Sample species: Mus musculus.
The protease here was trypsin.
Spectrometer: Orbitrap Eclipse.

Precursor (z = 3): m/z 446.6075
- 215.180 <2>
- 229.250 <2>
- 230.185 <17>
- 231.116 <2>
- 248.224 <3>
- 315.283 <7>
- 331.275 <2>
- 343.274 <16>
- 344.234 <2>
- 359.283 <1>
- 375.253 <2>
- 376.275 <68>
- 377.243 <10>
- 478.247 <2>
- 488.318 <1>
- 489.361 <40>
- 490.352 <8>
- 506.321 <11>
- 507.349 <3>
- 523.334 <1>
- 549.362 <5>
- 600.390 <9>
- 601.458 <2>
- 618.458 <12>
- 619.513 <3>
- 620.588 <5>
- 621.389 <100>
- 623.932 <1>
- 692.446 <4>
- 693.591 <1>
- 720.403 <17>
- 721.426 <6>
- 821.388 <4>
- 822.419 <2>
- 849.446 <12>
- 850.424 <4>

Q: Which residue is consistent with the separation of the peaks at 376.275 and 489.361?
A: Delta = 113.086; match: leucine or isoleucine (L/I) (residue mass 113.084).

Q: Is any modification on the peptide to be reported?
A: Reportable modification: yes; a TMT 6/10/11-plex tag on the N-terminus and a TMT 6/10/11-plex tag on K7.

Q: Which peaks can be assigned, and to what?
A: 376.28 -> y1; 489.36 -> y2; 506.32 -> b2; 720.40 -> b4; 849.45 -> b5; 600.39 -> y3-18; 488.32 -> b2-18

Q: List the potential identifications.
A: [+229.1629]-LYDVEIK[+229.1629] [0.95]